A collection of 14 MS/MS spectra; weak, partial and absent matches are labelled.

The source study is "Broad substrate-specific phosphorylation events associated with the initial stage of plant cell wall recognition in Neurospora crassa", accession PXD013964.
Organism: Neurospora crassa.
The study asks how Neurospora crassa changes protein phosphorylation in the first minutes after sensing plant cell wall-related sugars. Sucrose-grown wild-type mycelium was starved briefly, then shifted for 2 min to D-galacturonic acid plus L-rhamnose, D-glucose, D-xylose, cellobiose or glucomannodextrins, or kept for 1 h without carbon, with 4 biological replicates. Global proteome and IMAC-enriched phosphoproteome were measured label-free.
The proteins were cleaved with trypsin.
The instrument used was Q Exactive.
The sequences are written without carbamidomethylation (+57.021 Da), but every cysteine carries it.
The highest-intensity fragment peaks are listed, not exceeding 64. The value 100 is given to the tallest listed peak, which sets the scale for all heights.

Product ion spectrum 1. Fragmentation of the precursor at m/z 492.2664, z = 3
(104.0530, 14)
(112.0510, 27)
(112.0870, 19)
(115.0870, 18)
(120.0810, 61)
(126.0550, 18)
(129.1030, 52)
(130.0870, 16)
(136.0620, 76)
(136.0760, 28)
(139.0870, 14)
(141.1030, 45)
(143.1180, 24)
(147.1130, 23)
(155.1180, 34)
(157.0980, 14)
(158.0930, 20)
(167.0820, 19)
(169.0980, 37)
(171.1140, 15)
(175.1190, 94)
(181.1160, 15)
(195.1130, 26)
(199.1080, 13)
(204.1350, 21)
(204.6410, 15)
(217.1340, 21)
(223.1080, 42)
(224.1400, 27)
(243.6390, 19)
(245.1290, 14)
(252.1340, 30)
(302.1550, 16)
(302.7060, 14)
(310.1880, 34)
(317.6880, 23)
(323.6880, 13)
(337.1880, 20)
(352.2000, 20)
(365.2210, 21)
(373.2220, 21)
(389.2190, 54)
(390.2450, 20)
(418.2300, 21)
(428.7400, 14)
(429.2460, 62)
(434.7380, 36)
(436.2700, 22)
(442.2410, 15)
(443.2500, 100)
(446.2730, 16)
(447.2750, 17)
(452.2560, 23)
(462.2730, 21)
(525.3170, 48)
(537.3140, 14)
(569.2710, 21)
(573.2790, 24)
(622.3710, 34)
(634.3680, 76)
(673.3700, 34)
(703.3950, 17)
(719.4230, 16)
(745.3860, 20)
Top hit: KAFIWGLNGGQQR
Assignment confidence: 85%
PTMs: none; Theoretical neutral mass: 1473.7841 Da; Bonds covered: 3 of 12; Organism: Neurospora crassa
Peaks accounted for:
* 112.0870 = imm(R-NH3)
* 120.0810 = imm(F)
* 158.0930 = y1-NH3
* 175.1190 = y1
* 323.6880 = b5++
* 352.2000 = b6++
* 703.3950 = b6

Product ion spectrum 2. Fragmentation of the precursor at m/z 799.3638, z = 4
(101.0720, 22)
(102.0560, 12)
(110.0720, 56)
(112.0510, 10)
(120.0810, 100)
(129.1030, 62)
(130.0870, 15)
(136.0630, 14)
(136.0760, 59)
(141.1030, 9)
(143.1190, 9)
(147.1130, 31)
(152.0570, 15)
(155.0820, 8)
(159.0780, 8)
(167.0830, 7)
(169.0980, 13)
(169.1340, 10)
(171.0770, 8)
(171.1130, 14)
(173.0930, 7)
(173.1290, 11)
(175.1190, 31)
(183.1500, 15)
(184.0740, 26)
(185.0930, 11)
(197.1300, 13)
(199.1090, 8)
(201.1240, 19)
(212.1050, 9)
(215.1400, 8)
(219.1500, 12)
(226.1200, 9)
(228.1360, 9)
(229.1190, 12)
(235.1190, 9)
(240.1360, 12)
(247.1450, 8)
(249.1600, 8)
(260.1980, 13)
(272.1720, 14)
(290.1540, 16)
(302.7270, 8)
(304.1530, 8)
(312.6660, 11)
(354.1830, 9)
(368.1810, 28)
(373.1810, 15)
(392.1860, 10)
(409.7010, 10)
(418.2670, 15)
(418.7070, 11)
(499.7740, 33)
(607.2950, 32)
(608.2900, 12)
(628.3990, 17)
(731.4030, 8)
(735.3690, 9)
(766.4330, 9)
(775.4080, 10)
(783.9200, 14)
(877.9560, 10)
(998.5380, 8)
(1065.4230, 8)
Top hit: SREPHQTYGSLSTFHGTGAFGT[+79.9663]S[+79.9663]PISALK
Assignment confidence: 15%
Could also be: SREPHQTY[+79.9663]GSLSTFHGTGAFGTS[+79.9663]PISALK (10%); SREPHQTYGS[+79.9663]LSTFHGTGAFGTS[+79.9663]PISALK (5%); SREPHQTYGSLS[+79.9663]TFHGTGAFGTS[+79.9663]PISALK (5%)
The doubt is over which residue is modified.
Peaks accounted for under the best match:
* 101.0720 = imm(Q)
* 102.0560 = imm(E)
* 110.0720 = imm(H)
* 120.0810 = imm(F)
* 129.1030 = y1-H2O
* 130.0870 = y1-NH3
* 136.0760 = imm(Y)
* 147.1130 = y1
* 159.0780 = internal-GT
* 201.1240 = y4-NH3++
* 235.1190 = internal-PH
* 260.1980 = y2
* 304.1530 = b5++
* 368.1810 = b6++
* 373.1810 = b3
* 409.7010 = b7-H2O++
* 418.2670 = y4
* 418.7070 = b7++
* 607.2950 = b5
* 628.3990 = y6

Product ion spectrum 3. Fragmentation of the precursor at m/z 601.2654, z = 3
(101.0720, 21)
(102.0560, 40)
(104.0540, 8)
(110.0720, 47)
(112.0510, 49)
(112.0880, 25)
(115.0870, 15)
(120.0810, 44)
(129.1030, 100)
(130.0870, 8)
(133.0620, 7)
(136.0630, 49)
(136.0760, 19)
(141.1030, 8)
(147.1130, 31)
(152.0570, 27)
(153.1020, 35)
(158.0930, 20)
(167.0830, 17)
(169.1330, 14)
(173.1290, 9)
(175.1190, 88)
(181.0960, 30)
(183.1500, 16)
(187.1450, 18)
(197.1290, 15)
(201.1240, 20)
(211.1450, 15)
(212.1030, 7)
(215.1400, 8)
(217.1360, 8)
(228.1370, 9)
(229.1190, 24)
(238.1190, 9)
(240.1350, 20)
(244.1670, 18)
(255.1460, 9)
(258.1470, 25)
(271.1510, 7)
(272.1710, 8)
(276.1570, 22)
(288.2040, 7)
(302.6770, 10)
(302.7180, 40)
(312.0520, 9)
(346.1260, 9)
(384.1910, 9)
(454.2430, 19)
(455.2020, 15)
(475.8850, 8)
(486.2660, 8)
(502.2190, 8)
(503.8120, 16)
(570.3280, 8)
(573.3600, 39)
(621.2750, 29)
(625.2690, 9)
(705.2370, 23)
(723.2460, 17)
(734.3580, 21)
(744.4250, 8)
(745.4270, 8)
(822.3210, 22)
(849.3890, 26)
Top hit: RNS[+79.9663]DTSVLDLTEDEK
Assignment confidence: 85%
Could also be: RNSDT[+79.9663]SVLDLTEDEK (5%)
The doubt is over which residue is modified.
PTMs: phosphorylation on S3; Theoretical neutral mass: 1800.7779 Da; Bonds covered: 6 of 14; Organism: Neurospora crassa
Peaks accounted for under the best match:
* 102.0560 = imm(E)
* 112.0880 = imm(R-NH3)
* 129.1030 = y1-H2O
* 130.0870 = y1-NH3
* 147.1130 = y1
* 258.1470 = y2-H2O
* 271.1510 = b2
* 276.1570 = y2
* 455.2020 = b4-H3PO4
* 502.2190 = y4-H2O
* 621.2750 = y5
* 723.2460 = b6-H2O
* 734.3580 = y6
* 822.3210 = b7-H2O
* 849.3890 = y7

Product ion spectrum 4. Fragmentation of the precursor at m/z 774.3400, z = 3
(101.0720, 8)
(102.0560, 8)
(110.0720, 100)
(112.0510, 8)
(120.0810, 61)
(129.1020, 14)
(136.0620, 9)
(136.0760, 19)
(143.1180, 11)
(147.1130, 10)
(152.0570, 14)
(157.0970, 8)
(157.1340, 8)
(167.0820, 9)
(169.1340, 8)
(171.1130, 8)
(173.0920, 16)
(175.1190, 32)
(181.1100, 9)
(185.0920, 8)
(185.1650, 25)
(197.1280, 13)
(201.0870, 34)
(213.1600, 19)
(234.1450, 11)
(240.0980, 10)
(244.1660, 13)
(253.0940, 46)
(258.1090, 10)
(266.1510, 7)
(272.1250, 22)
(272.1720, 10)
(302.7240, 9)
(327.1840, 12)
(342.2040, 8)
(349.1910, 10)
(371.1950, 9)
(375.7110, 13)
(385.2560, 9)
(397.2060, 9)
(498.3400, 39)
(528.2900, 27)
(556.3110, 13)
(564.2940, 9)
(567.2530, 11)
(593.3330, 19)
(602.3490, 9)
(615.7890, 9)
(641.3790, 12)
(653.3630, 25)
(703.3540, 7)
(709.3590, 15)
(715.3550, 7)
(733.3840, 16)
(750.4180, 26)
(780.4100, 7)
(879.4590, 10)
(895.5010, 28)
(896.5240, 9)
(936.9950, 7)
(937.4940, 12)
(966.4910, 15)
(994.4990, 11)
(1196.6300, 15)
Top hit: HDSNIPRSNT[+79.9663]GS[+79.9663]PANDLPLR
Assignment confidence: 40%
Could also be: HDSNIPRS[+79.9663]NTGS[+79.9663]PANDLPLR (35%); HDSNIPRS[+79.9663]NT[+79.9663]GSPANDLPLR (10%)
The doubt is over which residue is modified.
Organism: Neurospora crassa
Peaks accounted for under the best match:
* 110.0720 = imm(H)
* 175.1190 = y1
* 253.0940 = b2
* 385.2560 = y3
* 498.3400 = y4
* 567.2530 = b5
* 895.5010 = y8

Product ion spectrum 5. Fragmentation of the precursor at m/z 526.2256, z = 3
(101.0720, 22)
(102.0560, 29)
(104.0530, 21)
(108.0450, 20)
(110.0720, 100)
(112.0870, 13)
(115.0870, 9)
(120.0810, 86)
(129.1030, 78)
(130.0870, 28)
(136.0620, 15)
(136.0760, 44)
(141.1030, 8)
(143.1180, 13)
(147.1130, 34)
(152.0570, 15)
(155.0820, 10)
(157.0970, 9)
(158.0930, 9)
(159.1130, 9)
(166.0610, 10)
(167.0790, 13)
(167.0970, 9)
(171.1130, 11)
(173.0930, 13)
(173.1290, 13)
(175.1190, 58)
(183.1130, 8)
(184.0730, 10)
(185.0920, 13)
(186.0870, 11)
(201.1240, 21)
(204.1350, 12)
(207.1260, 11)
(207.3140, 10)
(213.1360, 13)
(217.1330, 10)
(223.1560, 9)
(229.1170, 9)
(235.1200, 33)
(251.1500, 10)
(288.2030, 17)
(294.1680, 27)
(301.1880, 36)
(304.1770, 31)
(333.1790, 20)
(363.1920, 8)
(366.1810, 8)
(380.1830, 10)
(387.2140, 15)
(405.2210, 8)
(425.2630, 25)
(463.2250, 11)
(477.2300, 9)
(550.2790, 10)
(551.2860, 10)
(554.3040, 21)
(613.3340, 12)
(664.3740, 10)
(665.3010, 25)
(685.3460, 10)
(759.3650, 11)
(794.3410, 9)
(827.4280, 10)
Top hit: RFT[+79.9663]YDEMEHIR
Assignment confidence: 99%
PTMs: phosphorylation on T3; Theoretical neutral mass: 1575.6541 Da; Bonds covered: 6 of 10; Organism: Neurospora crassa
Peaks accounted for:
* 102.0560 = imm(E)
* 104.0530 = imm(M)
* 110.0720 = imm(H)
* 112.0870 = imm(R-NH3)
* 120.0810 = imm(F)
* 136.0760 = imm(Y)
* 158.0930 = y1-NH3
* 175.1190 = y1
* 213.1360 = y3++
* 223.1560 = internal-HI-CO
* 251.1500 = internal-HI
* 288.2030 = y2
* 304.1770 = b2
* 387.2140 = b3-H3PO4
* 425.2630 = y3
* 550.2790 = b4-H3PO4
* 554.3040 = y4
* 665.3010 = b5-H3PO4
* 685.3460 = y5
* 794.3410 = b6-H3PO4

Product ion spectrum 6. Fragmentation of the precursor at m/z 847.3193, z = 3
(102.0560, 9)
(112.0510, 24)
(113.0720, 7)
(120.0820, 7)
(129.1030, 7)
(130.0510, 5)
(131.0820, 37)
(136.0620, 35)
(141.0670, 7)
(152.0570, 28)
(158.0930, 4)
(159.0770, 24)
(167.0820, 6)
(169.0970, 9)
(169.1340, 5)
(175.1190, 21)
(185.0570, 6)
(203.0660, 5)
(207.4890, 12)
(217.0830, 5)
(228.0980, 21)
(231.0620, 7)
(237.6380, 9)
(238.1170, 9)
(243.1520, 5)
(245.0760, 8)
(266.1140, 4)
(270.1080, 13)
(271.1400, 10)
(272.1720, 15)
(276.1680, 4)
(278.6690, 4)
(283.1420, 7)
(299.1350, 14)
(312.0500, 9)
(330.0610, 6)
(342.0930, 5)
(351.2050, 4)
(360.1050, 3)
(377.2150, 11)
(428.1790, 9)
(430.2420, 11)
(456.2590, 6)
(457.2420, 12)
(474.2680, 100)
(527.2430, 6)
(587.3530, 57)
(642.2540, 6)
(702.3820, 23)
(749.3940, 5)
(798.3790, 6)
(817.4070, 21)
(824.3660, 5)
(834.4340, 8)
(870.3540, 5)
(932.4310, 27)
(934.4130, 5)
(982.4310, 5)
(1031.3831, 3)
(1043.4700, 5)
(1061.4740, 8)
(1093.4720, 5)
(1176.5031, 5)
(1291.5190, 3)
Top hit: SAS[+79.9663]AEVRDS[+79.9663]DADDEDDDLPTTR
Assignment confidence: 95%
Could also be: S[+79.9663]ASAEVRDS[+79.9663]DADDEDDDLPTTR (5%)
The doubt is over which residue is modified.
PTMs: phosphorylation on S3 and phosphorylation on S9; Theoretical neutral mass: 2538.9273 Da; Bonds covered: 12 of 21; Organism: Neurospora crassa
Peaks accounted for under the best match:
* 102.0560 = imm(E)
* 131.0820 = a2
* 141.0670 = b2-H2O
* 158.0930 = y1-NH3
* 159.0770 = b2
* 175.1190 = y1
* 203.0660 = internal-DD-CO
* 217.0830 = internal-DE-CO
* 228.0980 = b3-H3PO4
* 231.0620 = internal-DD
* 237.6380 = y4++
* 245.0760 = internal-DE
* 276.1680 = y2
* 299.1350 = b4-H3PO4
* 342.0930 = internal-DDE-H2O
* 360.1050 = internal-DDE
* 377.2150 = y3
* 428.1790 = b5-H3PO4
* 456.2590 = y4-H2O
* 457.2420 = y4-NH3
* 474.2680 = y4
* 527.2430 = b6-H3PO4
* 587.3530 = y5
* 702.3820 = y6
* 798.3790 = b8-H3PO4
* 817.4070 = y7
* 932.4310 = y8
* 1043.4700 = y9-H2O
* 1061.4740 = y9
* 1176.5031 = y10
* 1291.5190 = y11

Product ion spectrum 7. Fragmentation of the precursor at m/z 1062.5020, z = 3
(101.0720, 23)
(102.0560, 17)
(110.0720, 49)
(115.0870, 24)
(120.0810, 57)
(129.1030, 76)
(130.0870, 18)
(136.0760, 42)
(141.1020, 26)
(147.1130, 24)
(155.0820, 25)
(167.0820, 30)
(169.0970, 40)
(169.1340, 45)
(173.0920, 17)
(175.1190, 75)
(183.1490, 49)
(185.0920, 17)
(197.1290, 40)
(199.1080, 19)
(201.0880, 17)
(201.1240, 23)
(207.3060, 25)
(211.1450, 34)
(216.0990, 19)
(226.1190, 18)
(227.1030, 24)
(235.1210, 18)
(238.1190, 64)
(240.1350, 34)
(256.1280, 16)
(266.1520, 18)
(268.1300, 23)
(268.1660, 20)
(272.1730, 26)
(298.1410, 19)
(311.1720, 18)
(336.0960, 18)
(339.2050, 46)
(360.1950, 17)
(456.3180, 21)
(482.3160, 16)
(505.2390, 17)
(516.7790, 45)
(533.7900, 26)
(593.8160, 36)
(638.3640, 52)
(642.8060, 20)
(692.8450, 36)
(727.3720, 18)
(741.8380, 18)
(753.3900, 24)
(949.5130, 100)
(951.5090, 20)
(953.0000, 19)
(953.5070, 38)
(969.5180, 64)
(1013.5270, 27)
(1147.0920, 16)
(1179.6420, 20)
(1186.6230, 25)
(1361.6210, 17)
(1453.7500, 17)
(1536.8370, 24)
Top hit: KLGHSEFGLPIQSAAPST[+79.9663]PGT[+79.9663]PVDSTFKR
Assignment confidence: 45%
Could also be: KLGHSEFGLPIQSAAPS[+79.9663]TPGT[+79.9663]PVDSTFKR (40%)
The doubt is over which residue is modified.
Organism: Neurospora crassa
Peaks accounted for under the best match:
* 101.0720 = imm(Q)
* 102.0560 = imm(E)
* 110.0720 = imm(H)
* 120.0810 = imm(F)
* 141.1020 = b3-H2O++
* 175.1190 = y1
* 238.1190 = internal-APS-H2O
* 240.1350 = internal-AAP
* 256.1280 = internal-APS
* 268.1660 = internal-GLP
* 311.1720 = y5-NH3++
* 336.0960 = internal-T[+79.9663]PG
* 339.2050 = internal-PIQ
* 516.7790 = y9-H3PO4++
* 533.7900 = b10++
* 593.8160 = y11-H3PO4++
* 638.3640 = y5
* 642.8060 = y11++
* 753.3900 = y6
* 949.5130 = y8
* 951.5090 = b9-H2O
* 969.5180 = b9
* 1186.6230 = y11-H3PO4
* 1536.8370 = b15

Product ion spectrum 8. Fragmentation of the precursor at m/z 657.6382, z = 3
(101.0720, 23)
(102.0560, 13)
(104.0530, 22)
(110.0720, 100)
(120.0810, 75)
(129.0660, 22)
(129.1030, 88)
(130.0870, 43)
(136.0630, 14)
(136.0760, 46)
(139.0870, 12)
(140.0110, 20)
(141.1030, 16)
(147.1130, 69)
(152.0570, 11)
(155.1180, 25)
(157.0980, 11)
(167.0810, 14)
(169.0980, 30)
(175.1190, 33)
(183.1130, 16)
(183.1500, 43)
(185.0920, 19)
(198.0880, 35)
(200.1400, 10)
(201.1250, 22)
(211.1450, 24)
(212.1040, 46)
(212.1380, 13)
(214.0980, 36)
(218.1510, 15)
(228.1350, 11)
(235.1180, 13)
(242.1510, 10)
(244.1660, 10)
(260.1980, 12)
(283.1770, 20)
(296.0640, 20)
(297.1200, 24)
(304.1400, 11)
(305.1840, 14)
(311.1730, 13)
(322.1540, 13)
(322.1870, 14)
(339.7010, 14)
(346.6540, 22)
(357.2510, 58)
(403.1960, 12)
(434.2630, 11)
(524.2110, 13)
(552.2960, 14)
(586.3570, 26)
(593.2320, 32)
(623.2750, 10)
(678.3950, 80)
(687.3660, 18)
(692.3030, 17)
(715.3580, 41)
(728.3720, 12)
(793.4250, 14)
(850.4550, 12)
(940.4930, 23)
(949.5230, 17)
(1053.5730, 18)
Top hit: AGS[+79.9663]PSSDHVLFDPSHPLK
Assignment confidence: 95%
PTMs: phosphorylation on S3; Theoretical neutral mass: 1969.8935 Da; Bonds covered: 9 of 17; Organism: Neurospora crassa
Peaks accounted for:
* 101.0720 = a2
* 110.0720 = imm(H)
* 120.0810 = imm(F)
* 129.0660 = b2
* 129.1030 = y1-H2O
* 130.0870 = y1-NH3
* 147.1130 = y1
* 198.0880 = b3-H3PO4
* 260.1980 = y2
* 296.0640 = b3
* 304.1400 = internal-PSH-H2O
* 322.1540 = internal-PSH
* 339.7010 = y6++
* 357.2510 = y3
* 524.2110 = internal-PSSDH
* 678.3950 = y6
* 793.4250 = y7
* 940.4930 = y8
* 1053.5730 = y9

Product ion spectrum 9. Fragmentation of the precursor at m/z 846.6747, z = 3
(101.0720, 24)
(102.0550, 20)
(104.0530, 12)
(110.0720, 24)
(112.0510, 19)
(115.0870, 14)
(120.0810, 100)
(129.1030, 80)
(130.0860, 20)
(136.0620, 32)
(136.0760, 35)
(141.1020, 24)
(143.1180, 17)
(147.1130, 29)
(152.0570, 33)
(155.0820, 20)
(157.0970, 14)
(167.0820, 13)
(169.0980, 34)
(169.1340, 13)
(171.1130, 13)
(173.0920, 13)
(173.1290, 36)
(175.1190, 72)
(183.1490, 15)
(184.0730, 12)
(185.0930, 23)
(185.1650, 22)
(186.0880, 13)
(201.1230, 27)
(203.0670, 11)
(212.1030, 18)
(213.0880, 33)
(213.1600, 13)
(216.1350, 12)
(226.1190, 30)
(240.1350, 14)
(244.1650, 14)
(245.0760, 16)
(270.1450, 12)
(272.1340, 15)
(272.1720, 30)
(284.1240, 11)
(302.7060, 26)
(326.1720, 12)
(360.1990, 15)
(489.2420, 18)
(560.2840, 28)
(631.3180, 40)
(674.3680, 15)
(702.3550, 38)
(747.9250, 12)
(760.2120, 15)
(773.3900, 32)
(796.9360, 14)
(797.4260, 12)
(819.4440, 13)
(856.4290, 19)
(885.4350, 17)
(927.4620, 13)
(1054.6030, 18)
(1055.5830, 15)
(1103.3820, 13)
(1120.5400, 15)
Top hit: RDS[+79.9663]S[+79.9663]TAPDLISDEAM[+15.9949]AAAAEANR
Assignment confidence: 40%
Could also be: RDS[+79.9663]ST[+79.9663]APDLISDEAM[+15.9949]AAAAEANR (25%); RDSS[+79.9663]T[+79.9663]APDLISDEAM[+15.9949]AAAAEANR (25%)
The doubt is over which residue is modified.
Organism: Neurospora crassa
Peaks accounted for under the best match:
* 102.0550 = imm(E)
* 104.0530 = imm(M)
* 175.1190 = y1
* 270.1450 = internal-TAP
* 272.1340 = b2
* 284.1240 = internal-APD
* 326.1720 = internal-PDL
* 360.1990 = y3
* 489.2420 = y4
* 560.2840 = y5
* 631.3180 = y6
* 702.3550 = y7
* 760.2120 = b6-H2O
* 773.3900 = y8
* 856.4290 = y9-CH4SO
* 927.4620 = y10-CH4SO
* 1103.3820 = b9

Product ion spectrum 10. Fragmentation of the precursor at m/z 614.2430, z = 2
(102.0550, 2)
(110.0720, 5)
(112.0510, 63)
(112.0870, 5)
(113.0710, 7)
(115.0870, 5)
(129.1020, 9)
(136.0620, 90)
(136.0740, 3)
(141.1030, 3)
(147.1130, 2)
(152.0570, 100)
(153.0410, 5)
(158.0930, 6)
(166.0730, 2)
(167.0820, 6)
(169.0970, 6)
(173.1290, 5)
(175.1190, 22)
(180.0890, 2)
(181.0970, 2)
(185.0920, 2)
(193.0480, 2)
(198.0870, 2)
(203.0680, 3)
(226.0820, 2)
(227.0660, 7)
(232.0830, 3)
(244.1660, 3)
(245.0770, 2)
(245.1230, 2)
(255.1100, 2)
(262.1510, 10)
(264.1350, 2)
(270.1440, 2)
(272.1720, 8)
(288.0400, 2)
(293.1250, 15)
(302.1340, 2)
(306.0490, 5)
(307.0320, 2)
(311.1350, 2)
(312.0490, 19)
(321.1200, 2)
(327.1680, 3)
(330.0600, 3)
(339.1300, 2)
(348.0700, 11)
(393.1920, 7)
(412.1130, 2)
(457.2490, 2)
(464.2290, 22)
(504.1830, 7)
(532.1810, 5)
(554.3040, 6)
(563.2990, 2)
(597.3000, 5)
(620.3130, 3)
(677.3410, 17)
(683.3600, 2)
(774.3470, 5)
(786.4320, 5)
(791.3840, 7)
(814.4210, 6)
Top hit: [-17.0265]-QSS[+79.9663]ANGGVAMSR
Assignment confidence: 70%
Could also be: [-17.0265]-QS[+79.9663]SANGGVAMSR (30%)
The doubt is over which residue is modified.
Organism: Neurospora crassa
Peaks accounted for under the best match:
* 112.0870 = imm(R-NH3)
* 158.0930 = y1-NH3
* 175.1190 = y1
* 245.1230 = y2-NH3
* 262.1510 = y2
* 339.1300 = b4-H3PO4
* 393.1920 = y3
* 464.2290 = y4
* 563.2990 = y5
* 620.3130 = y6
* 677.3410 = y7
* 791.3840 = y8

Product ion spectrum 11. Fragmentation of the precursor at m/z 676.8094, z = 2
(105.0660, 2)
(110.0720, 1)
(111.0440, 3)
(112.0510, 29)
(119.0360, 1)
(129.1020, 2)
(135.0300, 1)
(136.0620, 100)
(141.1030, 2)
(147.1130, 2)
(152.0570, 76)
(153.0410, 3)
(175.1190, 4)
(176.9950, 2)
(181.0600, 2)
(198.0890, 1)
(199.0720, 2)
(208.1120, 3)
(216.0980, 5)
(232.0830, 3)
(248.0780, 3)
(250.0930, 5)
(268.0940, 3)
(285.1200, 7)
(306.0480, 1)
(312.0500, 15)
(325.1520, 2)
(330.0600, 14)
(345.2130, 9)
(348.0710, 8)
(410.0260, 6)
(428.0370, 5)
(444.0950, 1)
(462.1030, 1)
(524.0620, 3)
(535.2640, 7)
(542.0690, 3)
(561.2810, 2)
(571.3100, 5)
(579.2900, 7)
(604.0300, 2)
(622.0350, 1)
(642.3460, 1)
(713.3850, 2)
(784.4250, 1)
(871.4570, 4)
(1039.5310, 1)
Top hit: SQS[+79.9663]VSAAAPEPTK
Assignment confidence: 90%
PTMs: phosphorylation on S3; Theoretical neutral mass: 1351.6021 Da; Bonds covered: 8 of 12; Organism: Neurospora crassa
Peaks accounted for:
* 129.1020 = y1-H2O
* 147.1130 = y1
* 198.0890 = b2-H2O
* 199.0720 = b2-NH3
* 216.0980 = b2
* 285.1200 = b3-H3PO4
* 345.2130 = y3
* 571.3100 = y5
* 642.3460 = y6
* 713.3850 = y7
* 784.4250 = y8
* 871.4570 = y9

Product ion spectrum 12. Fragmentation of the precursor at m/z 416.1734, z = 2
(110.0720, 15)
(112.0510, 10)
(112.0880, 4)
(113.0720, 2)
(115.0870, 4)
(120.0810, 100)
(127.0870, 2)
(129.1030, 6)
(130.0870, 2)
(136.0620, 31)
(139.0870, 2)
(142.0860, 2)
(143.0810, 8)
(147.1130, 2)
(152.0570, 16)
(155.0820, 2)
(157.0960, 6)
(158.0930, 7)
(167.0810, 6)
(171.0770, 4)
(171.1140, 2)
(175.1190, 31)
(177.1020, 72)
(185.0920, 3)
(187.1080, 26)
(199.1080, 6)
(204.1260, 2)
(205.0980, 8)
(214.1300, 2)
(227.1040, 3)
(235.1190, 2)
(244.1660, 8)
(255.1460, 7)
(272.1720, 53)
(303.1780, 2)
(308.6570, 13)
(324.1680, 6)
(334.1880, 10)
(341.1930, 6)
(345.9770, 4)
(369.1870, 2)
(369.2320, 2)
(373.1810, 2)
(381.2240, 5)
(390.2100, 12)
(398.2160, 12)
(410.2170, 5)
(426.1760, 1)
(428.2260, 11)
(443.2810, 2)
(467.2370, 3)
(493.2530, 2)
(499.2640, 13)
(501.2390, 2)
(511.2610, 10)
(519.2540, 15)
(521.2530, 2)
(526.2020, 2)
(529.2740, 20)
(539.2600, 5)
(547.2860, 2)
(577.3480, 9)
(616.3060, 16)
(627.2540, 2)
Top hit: GFTSS[+79.9663]PR
Assignment confidence: 90%
Could also be: GFTS[+79.9663]SPR (5%)
The doubt is over which residue is modified.
PTMs: phosphorylation on S5; Theoretical neutral mass: 830.3324 Da; Bonds covered: 4 of 6; Organism: Neurospora crassa
Peaks accounted for under the best match:
* 112.0880 = imm(R-NH3)
* 120.0810 = imm(F)
* 158.0930 = y1-NH3
* 175.1190 = y1
* 177.1020 = a2
* 205.0980 = b2
* 255.1460 = y2-NH3
* 272.1720 = y2
* 341.1930 = y3-H3PO4
* 428.2260 = y4-H3PO4
* 526.2020 = y4
* 529.2740 = y5-H3PO4
* 627.2540 = y5

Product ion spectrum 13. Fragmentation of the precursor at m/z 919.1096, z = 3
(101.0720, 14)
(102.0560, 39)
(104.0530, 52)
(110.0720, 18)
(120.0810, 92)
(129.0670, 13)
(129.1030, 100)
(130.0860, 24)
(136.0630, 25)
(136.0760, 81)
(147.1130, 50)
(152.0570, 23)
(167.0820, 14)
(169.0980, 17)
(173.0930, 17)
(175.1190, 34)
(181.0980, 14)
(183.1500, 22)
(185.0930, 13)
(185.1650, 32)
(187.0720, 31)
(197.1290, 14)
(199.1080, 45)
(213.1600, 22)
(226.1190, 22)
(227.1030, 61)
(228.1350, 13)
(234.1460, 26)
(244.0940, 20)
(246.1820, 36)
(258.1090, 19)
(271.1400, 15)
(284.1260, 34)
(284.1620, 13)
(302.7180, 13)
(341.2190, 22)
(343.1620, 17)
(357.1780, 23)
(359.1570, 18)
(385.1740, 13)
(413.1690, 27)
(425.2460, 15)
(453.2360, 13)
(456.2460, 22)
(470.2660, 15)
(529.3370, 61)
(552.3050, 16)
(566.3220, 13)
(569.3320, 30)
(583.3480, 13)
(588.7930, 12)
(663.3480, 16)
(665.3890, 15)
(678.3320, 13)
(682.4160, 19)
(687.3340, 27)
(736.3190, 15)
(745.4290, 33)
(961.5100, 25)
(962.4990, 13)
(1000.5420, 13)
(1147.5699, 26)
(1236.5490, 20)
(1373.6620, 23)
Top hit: IVENLLLTAGEMPEGESEFS[+79.9663]PSVVK
Assignment confidence: 90%
PTMs: phosphorylation on S20; Theoretical neutral mass: 2754.3075 Da; Bonds covered: 8 of 24; Organism: Neurospora crassa
Peaks accounted for:
* 102.0560 = imm(E)
* 104.0530 = imm(M)
* 120.0810 = imm(F)
* 129.1030 = y1-H2O
* 130.0860 = y1-NH3
* 147.1130 = y1
* 185.1650 = a2
* 213.1600 = b2
* 246.1820 = y2
* 258.1090 = internal-AGE
* 284.1260 = internal-PEG
* 284.1620 = internal-PSV
* 341.2190 = internal-NLL
* 343.1620 = internal-VEN
* 357.1780 = internal-ENL
* 359.1570 = internal-TAGE
* 413.1690 = internal-PEGE
* 456.2460 = b4
* 529.3370 = y5
* 552.3050 = b5-NH3
* 569.3320 = b5
* 665.3890 = b6-NH3
* 682.4160 = b6
* 687.3340 = y13-H3PO4++
* 736.3190 = y13++
* 745.4290 = y7-H3PO4
* 961.5100 = y9-H3PO4
* 1147.5699 = y11-H3PO4
* 1373.6620 = y13-H3PO4

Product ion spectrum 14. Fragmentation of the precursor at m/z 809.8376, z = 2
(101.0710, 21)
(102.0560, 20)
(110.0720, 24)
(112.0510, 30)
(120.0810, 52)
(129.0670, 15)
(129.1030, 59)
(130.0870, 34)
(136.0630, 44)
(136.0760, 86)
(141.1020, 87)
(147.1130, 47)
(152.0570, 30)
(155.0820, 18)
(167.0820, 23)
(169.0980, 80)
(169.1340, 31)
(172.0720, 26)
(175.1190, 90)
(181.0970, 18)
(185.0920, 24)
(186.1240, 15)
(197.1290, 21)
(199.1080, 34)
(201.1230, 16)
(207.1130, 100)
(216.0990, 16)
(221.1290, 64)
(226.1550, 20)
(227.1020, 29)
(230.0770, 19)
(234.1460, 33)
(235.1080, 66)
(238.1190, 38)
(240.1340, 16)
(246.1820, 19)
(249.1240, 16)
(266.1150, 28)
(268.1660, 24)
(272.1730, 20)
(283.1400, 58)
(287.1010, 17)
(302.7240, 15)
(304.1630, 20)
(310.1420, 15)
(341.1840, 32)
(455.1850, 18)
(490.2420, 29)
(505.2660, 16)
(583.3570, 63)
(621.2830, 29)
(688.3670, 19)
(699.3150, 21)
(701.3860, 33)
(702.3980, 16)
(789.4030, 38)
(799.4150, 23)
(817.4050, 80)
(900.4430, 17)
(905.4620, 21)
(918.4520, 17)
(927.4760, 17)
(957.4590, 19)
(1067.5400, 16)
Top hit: AYAGSNGT[+79.9663]PVMWER
Assignment confidence: 50%
Could also be: AYAGS[+79.9663]NGTPVMWER (45%)
The doubt is over which residue is modified.
Organism: Neurospora crassa
Peaks accounted for under the best match:
* 102.0560 = imm(E)
* 136.0760 = imm(Y)
* 175.1190 = y1
* 207.1130 = a2
* 216.0990 = internal-AGS
* 235.1080 = b2
* 304.1630 = y2
* 490.2420 = y3
* 621.2830 = y4
* 817.4050 = y6
* 900.4430 = y7-H3PO4
* 957.4590 = y8-H3PO4